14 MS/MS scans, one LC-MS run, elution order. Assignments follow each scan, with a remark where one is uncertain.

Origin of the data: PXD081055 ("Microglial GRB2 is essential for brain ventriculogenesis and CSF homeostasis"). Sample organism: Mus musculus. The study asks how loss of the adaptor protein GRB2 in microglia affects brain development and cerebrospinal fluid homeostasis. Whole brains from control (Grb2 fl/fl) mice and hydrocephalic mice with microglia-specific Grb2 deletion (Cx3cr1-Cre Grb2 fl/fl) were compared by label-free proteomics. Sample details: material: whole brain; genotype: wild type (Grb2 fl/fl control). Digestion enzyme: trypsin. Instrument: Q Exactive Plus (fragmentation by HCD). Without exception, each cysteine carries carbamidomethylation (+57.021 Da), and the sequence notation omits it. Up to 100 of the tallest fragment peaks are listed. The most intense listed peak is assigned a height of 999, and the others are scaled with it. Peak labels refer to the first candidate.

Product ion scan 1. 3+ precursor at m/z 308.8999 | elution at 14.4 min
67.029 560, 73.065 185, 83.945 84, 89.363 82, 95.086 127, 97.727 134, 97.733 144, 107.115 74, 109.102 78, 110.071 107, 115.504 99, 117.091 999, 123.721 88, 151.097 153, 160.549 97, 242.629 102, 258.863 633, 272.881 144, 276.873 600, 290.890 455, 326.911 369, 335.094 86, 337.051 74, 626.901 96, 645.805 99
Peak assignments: none made
Assignment: none found
Measured neutral mass: 923.678 Da

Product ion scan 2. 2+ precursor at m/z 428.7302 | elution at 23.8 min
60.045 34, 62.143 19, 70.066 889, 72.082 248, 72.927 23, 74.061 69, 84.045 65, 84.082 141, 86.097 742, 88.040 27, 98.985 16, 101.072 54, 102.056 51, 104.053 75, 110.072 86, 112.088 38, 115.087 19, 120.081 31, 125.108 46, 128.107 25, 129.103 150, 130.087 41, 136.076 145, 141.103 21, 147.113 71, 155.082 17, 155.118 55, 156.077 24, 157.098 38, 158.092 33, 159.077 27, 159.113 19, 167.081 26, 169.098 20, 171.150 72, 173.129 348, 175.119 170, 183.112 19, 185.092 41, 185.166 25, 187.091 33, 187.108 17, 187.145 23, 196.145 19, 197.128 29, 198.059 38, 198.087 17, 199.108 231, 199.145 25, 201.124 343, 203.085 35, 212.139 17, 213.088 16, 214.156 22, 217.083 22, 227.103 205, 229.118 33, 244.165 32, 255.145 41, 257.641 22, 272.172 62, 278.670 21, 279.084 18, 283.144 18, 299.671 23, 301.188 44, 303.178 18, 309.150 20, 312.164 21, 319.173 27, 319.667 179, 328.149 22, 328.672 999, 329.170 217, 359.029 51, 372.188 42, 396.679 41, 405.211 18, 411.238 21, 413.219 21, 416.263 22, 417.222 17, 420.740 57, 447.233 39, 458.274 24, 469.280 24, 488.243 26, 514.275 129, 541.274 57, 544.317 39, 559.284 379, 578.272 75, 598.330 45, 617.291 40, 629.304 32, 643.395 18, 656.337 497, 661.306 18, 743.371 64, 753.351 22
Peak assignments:
* 60.045 = imm(S)
* 70.066 = imm(P)
* 74.061 = imm(T)
* 84.045 = imm(E-H2O)
* 86.097 = imm(L/I)
* 102.056 = imm(E)
* 112.088 = imm(R-NH3)
* 155.082 = internal GP
* 157.098 = internal SP-CO
* 158.092 = y(1)-NH3
* 159.077 = internal TG
* 167.081 = internal SP-H2O
* 173.129 = a(2)
* 175.119 = y(1)
* 183.112 = b(2)-H2O
* 185.092 = internal SP
* 199.108 = internal PE-CO
* 201.124 = b(2)
* 227.103 = internal PE
* 255.145 = y(2)-NH3
* 272.172 = y(2)
* 312.164 = y(3)-NH3
* 319.667 = y(6)-H2O^2
* 328.149 = internal PET
* 328.672 = y(6)^2
* 372.188 = y(7)^2
* 413.219 = y(4)-NH3
* 541.274 = y(5)-H2O
* 559.284 = y(5)
* 656.337 = y(6)
* 743.371 = y(7)
Assignment: LSPETGPR
Match confidence: moderate, 65%
Measured neutral mass: 855.446 Da

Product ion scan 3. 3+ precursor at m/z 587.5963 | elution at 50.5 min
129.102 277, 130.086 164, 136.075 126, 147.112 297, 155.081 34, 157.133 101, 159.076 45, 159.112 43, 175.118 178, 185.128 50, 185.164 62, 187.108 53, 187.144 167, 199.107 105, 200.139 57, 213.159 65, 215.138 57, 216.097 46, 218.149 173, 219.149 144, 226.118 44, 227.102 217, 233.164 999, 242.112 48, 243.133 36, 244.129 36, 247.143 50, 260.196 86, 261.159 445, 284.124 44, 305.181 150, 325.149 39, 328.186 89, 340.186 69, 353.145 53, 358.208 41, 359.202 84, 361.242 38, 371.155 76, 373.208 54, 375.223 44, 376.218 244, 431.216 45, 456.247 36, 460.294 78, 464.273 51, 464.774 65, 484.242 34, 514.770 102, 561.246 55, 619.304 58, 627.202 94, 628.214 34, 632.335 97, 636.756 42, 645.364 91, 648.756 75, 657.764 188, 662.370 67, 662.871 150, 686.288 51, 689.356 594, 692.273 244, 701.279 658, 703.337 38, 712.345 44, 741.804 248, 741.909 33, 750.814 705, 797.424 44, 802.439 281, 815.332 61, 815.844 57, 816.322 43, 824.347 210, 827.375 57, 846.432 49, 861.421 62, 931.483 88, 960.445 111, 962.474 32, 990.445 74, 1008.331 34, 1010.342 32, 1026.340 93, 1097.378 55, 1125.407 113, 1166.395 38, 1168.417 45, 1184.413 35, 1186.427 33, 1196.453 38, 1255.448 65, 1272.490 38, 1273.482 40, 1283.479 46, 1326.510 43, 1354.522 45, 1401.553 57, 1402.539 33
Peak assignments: none made
Assignment: unidentified
Measured neutral mass: 1759.767 Da

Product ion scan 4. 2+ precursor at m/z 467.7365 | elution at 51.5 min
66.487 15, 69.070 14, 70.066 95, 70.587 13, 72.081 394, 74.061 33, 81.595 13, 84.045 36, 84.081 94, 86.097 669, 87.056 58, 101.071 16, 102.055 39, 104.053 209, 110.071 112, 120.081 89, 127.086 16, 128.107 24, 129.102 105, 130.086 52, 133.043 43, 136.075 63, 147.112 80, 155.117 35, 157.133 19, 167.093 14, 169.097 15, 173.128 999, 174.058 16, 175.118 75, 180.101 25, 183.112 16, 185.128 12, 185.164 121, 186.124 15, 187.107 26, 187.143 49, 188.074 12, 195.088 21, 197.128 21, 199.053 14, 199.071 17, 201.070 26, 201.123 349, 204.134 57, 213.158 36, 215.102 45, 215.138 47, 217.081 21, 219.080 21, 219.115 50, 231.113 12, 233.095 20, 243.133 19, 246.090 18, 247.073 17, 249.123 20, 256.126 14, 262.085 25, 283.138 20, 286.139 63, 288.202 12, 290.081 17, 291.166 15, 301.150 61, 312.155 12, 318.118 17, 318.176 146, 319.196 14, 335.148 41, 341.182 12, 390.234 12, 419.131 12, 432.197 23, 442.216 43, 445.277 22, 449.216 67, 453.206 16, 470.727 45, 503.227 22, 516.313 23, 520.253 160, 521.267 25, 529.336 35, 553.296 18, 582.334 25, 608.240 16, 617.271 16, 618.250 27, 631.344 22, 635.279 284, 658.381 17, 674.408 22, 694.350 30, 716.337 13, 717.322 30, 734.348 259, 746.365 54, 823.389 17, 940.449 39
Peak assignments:
* 72.081 = imm(V)
* 84.081 = imm(K-NH3)
* 86.097 = imm(L/I)
* 87.056 = imm(N)
* 129.102 = y(1)-H2O
* 130.086 = y(1)-NH3
* 133.043 = imm(C(cam))
* 147.112 = y(1)
* 169.097 = internal SV-H2O
* 173.128 = a(2)
* 183.112 = b(2)-H2O
* 187.107 = internal SV
* 201.123 = b(2)
* 215.102 = internal VD
* 503.227 = y(4)-NH3
* 520.253 = y(4)
* 617.271 = y(5)-H2O
* 618.250 = y(5)-NH3
* 635.279 = y(5)
* 716.337 = y(6)-H2O
* 717.322 = y(6)-NH3
* 734.348 = y(6)
Assignment: LSVDCVNK
Match confidence: moderate, 70%
Measured neutral mass: 933.458 Da

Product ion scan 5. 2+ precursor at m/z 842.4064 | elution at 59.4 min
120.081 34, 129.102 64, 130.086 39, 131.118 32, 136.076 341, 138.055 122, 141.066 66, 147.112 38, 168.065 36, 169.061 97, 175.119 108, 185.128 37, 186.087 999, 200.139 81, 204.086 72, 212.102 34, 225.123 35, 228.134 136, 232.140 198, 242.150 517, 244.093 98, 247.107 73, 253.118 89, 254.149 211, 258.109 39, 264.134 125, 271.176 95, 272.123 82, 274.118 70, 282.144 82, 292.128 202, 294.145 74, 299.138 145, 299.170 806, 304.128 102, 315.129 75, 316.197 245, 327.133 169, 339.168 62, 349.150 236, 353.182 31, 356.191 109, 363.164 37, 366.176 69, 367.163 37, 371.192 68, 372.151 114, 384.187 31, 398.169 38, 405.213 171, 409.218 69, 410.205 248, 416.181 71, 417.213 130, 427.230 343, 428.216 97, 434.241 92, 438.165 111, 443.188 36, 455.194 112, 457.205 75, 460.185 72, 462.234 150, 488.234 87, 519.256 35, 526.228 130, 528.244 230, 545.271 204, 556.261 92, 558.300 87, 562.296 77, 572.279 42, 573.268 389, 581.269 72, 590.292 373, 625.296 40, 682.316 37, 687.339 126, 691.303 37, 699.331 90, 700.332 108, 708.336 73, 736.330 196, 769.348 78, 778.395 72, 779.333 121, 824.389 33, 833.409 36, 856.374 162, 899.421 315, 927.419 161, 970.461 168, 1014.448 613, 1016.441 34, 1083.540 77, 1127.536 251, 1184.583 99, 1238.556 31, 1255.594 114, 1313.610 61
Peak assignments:
* 120.081 = imm(F)
* 175.119 = y(1)
* 185.128 = b(2)
* 232.140 = y(2)
* 271.176 = a(3)
* 282.144 = b(3)-NH3
* 299.170 = b(3)
* 315.129 = internal ANE
* 353.182 = internal EQI-H2O
* 371.192 = internal EQI
* 372.151 = internal NEQ
* 410.205 = b(4)-H2O
* 428.216 = b(4)
* 443.188 = internal ANEQ
* 581.269 = y(5)
* 682.316 = y(6)
* 769.348 = y(7)
* 856.374 = y(8)
* 927.419 = y(9)
* 1014.448 = y(10)
* 1127.536 = y(11)
* 1238.556 = y(12)-NH3
* 1255.594 = y(12)
Assignment: IANEQISASSTFSDGR at M+1
Match confidence: strong, 90%
Elemental formula: C69H111N21O28 | Calculated monoisotopic mass: 1681.7907 Da | Measured neutral mass: 1682.798 Da (M+1 peak)

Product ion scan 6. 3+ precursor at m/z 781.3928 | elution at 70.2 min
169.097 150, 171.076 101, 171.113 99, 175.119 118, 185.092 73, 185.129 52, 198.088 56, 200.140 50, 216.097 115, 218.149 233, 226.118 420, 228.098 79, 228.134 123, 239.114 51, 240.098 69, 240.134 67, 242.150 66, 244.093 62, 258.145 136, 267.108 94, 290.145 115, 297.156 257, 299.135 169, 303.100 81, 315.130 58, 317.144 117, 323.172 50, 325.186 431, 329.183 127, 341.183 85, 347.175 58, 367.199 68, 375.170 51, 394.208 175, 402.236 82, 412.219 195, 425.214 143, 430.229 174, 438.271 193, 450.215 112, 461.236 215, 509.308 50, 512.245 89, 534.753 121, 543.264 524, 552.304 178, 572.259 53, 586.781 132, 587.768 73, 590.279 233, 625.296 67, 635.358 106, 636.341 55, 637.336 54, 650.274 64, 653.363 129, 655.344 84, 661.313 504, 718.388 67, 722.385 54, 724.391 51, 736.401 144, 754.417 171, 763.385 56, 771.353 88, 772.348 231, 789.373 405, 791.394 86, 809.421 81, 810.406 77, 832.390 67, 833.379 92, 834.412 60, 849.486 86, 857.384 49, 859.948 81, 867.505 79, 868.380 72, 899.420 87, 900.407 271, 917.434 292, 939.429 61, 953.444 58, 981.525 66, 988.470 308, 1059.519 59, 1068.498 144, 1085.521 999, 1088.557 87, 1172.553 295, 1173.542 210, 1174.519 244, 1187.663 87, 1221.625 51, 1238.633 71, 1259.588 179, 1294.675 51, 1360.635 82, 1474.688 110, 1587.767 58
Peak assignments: none made
Assignment: not identified
Measured neutral mass: 2341.157 Da

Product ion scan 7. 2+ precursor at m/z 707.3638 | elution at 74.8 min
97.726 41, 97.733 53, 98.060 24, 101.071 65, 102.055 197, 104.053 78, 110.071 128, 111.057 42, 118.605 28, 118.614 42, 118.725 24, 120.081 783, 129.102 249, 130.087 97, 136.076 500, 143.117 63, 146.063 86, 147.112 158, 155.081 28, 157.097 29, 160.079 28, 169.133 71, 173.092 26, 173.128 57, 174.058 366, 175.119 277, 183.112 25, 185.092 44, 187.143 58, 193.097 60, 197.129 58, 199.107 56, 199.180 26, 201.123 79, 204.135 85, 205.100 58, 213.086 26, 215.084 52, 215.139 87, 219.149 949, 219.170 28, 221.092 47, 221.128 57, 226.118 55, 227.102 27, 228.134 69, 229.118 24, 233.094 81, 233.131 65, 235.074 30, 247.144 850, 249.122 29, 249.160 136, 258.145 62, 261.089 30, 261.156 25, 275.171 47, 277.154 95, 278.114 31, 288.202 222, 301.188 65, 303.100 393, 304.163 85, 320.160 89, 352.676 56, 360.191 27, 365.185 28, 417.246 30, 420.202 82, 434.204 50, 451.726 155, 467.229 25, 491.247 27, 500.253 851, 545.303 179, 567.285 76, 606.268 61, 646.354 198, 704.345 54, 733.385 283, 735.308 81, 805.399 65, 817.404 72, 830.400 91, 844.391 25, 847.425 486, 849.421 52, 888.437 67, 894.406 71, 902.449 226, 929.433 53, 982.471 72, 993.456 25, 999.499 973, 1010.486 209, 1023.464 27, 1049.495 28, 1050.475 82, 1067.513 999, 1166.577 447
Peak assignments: none made
Assignment: unknown
Measured neutral mass: 1412.713 Da

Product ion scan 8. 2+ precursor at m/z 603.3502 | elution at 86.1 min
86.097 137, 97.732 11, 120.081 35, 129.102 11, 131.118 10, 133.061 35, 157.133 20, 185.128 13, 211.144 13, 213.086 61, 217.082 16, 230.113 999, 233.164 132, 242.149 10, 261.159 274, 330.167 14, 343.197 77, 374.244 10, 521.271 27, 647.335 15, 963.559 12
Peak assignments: none made
Assignment: no confident match
Measured neutral mass: 1204.686 Da

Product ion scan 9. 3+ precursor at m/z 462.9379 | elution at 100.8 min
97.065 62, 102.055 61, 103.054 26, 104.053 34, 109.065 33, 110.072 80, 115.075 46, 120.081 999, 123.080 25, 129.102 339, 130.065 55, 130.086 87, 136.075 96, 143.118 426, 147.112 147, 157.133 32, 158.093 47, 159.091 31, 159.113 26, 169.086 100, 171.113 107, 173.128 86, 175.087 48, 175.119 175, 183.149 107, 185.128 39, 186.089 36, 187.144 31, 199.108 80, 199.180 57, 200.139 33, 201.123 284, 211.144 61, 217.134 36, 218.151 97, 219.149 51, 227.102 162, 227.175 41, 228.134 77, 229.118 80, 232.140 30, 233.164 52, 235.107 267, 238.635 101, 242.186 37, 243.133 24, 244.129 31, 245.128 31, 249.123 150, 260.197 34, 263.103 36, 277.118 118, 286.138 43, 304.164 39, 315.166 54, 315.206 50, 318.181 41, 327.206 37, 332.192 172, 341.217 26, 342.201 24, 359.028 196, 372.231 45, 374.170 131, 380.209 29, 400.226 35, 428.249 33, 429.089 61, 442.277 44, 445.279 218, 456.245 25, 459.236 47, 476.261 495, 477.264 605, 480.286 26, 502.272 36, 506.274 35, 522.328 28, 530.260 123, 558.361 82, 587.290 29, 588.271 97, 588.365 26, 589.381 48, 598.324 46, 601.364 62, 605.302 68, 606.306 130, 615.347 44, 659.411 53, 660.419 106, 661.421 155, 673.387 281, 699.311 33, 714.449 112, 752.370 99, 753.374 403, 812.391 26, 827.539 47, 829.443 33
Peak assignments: none made
Assignment: unknown
Measured neutral mass: 1385.792 Da

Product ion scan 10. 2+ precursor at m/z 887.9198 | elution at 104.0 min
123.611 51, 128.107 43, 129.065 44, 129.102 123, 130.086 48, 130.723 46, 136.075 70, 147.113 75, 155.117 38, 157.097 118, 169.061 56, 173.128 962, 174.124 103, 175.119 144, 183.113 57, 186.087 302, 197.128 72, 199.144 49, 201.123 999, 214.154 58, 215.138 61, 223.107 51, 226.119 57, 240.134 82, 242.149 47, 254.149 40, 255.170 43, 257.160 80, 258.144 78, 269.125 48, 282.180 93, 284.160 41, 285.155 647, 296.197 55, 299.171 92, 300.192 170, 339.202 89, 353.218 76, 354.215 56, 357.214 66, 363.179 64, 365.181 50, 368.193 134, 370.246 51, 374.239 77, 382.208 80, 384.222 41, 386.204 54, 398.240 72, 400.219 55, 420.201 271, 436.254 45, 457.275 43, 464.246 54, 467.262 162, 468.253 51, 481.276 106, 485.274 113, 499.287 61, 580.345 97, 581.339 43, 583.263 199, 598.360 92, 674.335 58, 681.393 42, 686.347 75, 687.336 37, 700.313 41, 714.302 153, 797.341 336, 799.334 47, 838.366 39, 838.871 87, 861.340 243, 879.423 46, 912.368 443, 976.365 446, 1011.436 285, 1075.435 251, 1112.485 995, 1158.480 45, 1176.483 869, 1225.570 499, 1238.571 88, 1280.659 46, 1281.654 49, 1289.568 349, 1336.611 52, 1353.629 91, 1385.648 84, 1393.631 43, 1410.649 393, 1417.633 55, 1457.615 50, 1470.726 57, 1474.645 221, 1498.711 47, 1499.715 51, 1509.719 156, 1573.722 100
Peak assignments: none made
Assignment: unknown
Measured neutral mass: 1773.825 Da

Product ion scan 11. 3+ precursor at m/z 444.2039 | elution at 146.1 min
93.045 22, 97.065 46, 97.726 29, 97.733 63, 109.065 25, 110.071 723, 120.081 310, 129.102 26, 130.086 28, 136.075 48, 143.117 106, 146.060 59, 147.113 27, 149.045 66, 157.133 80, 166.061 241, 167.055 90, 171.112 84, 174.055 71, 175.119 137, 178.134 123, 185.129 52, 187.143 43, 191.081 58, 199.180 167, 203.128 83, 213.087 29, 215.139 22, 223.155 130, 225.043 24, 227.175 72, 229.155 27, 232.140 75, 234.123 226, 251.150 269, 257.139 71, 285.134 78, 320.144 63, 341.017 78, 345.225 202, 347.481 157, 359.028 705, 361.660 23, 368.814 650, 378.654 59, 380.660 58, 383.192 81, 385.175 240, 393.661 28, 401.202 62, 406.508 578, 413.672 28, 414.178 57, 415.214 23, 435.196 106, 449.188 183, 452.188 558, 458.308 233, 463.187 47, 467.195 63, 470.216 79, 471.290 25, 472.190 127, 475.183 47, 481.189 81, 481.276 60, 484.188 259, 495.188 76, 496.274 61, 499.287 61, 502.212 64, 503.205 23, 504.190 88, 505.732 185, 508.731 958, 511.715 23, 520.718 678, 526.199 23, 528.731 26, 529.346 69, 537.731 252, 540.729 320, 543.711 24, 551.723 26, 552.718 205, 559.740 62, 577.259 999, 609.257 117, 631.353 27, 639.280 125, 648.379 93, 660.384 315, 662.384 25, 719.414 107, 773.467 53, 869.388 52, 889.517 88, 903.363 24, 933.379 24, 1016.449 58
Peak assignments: none made
Assignment: no peptide assigned
Measured neutral mass: 1329.590 Da

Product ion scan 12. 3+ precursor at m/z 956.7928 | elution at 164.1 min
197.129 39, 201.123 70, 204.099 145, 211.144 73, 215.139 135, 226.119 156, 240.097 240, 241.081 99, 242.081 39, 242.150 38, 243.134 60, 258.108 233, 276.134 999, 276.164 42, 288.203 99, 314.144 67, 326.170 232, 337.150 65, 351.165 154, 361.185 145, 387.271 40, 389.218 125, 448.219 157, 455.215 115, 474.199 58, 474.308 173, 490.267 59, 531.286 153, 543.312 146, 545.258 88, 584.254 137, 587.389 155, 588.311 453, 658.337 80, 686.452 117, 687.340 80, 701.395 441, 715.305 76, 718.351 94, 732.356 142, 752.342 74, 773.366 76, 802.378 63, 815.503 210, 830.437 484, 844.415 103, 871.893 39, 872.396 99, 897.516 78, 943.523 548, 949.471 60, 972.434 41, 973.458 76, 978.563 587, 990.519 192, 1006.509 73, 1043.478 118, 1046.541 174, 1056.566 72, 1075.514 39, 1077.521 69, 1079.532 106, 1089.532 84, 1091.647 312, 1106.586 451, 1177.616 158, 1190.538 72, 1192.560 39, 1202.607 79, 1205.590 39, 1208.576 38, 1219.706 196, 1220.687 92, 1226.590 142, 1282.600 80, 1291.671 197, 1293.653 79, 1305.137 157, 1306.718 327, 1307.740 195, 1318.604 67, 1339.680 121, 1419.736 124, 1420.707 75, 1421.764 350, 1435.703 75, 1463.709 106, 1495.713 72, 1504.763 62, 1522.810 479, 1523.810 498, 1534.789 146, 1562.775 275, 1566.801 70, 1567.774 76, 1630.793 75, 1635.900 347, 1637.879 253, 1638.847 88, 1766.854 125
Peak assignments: none made
Assignment: unknown
Measured neutral mass: 2867.357 Da

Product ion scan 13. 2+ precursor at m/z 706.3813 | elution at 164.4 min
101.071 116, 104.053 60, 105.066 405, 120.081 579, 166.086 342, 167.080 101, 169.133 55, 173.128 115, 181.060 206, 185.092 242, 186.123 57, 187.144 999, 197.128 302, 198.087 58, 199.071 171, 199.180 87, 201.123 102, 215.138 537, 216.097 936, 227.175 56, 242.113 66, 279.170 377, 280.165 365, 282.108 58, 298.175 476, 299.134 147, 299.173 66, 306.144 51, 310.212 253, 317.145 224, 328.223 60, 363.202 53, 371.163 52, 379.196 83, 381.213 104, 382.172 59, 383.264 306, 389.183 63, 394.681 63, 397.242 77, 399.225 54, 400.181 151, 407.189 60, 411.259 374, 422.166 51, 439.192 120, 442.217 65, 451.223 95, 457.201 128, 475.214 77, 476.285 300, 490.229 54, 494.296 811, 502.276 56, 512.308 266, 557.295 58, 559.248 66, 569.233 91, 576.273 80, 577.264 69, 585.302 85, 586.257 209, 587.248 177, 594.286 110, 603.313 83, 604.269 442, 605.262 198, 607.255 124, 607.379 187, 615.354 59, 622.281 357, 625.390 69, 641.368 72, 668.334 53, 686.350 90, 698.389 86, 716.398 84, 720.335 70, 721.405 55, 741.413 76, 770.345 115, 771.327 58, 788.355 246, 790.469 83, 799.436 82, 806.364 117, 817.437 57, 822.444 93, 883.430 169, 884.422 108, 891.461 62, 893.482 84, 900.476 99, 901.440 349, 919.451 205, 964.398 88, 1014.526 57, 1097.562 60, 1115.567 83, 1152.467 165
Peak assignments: none made
Assignment: unidentified
Measured neutral mass: 1410.748 Da

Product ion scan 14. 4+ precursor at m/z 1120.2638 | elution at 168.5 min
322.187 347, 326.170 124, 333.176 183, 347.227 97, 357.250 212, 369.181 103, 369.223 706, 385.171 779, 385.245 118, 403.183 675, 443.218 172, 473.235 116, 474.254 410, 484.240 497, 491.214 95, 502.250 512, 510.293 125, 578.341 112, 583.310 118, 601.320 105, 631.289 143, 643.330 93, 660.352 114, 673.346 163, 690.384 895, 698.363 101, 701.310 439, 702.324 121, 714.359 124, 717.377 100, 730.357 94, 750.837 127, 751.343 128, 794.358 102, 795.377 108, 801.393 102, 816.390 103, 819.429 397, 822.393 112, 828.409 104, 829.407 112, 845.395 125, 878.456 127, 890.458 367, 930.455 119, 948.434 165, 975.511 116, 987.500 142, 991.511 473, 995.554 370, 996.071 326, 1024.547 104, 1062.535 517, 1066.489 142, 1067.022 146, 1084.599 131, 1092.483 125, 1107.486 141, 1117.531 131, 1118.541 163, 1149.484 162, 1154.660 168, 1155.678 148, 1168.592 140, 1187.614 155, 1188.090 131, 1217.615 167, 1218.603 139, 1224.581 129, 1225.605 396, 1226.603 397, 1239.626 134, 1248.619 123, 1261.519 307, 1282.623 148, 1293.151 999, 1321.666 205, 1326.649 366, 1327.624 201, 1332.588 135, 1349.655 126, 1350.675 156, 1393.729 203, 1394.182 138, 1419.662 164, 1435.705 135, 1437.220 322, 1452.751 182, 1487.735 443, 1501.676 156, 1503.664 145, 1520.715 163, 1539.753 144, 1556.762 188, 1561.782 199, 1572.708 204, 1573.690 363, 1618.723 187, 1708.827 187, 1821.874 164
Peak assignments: none made
Assignment: no reliable match
Measured neutral mass: 4477.026 Da